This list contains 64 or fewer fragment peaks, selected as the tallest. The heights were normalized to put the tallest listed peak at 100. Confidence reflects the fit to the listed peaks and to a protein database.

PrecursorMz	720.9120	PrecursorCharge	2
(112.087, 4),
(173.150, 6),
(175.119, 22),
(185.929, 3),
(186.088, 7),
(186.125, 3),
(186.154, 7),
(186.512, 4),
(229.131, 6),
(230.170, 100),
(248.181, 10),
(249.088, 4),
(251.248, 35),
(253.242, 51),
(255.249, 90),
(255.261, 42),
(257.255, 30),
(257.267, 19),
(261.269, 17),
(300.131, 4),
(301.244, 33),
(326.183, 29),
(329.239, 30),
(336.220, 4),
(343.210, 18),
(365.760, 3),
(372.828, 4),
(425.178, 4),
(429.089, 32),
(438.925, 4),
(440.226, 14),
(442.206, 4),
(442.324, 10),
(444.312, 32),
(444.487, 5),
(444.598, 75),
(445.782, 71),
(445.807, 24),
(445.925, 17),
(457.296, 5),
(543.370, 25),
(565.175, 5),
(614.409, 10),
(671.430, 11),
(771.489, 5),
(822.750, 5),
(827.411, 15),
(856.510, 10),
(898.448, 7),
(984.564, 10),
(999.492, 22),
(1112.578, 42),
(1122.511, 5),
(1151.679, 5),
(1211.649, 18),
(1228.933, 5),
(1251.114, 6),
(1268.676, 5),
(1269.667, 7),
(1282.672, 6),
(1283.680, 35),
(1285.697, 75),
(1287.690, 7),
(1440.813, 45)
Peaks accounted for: 112.087 imm R-NH3, 175.119 y1, 229.131 y2-NH3, 230.170 intact tag, 300.131 int GQN, 301.244 a1, 326.183 y3-NH3, 329.239 b1, 343.210 y3, 440.226 y4-NH3, 442.324 b2, 543.370 b3, 614.409 b4, 671.430 b5, 827.411 y8, 856.510 b7, 898.448 y9, 984.564 b8, 999.492 y10, 1112.578 y11, 1440.813 parent
Top candidate: [TMT6plex]-VLTAGQGQNPAR - high
Mods: a TMT 6/10/11-plex tag on the N-terminus
Elemental formula: C58[13C]4H106N19[15N]O19
Theoretical neutral mass: 1439.8048 Da
Matched intensity: 37%
Bond coverage: 9 of 11
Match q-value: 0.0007
Measured neutral mass: 1439.809 Da
Termini: one end was not made by the enzyme

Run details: Sample organism: Cyprinodon variegatus. The proteins had been digested by trypsin. Note that the instrument was LTQ Orbitrap Elite.